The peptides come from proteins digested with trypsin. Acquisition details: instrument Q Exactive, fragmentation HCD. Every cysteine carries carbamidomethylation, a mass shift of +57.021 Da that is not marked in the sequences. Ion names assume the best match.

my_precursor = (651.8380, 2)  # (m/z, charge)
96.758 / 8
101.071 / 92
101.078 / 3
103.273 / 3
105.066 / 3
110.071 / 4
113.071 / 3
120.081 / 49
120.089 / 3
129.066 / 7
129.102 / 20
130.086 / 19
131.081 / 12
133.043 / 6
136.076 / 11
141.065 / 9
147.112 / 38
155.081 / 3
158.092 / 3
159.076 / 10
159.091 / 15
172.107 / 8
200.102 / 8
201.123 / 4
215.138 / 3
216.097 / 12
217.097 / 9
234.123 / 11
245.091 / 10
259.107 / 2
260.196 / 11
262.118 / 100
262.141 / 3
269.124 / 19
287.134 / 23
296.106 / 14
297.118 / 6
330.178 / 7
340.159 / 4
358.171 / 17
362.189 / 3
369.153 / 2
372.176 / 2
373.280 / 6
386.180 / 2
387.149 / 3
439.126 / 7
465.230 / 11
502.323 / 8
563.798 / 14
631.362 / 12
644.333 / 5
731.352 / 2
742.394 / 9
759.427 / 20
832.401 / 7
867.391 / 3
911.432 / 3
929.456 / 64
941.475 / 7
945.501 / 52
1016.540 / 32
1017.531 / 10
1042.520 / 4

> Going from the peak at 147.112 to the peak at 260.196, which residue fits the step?
Observed 113.084, residue mass 113.084, matched to leucine or isoleucine (L/I).

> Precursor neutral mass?
Taking the proton mass 1.00728 off the m/z and then multiplying by 2 gives 1301.661 Da.

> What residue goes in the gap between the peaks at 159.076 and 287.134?
gap=128.058; residue=glutamine (Q); residue mass=128.059

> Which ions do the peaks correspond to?
147.112 is y1 +K, 260.196 is y2 +I, 373.280 is y3 +L, 502.323 is y4 +E, 631.362 is y5 +E, 759.427 is y6 +Q, 945.501 is y7 +W, 1016.540 is y8 +A, 159.076 is b2 +AS, 287.134 is b3 +Q, 358.171 is b4 +A, 129.102 is y1-H2O, 130.086 is y1-NH3, 742.394 is y6-NH3, 563.798 is y9-H2O 2+, 141.065 is b2-H2O, 269.124 is b3-H2O, 340.159 is b4-H2O, 131.081 is a2, 330.178 is a4, 372.176 is EEL internal, 386.180 is QAW internal, 387.149 is QEE internal, 101.071 is imm(Q), 159.091 is imm(W)

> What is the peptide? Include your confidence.
ASQAWQEELIK
Chance of being right: 0.99

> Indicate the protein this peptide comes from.
Uncharacterized protein (TRIADDRAFT_55172, B3RU65, Trichoplax adhaerens), residues 147 to 157.

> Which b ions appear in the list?
b2, b3 and b4.

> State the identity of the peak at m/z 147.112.
m/z 147.112: y1, the last residue (K), charge 1+.

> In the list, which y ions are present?
y1, y2, y3, y4, y5, y6, y7 and y8.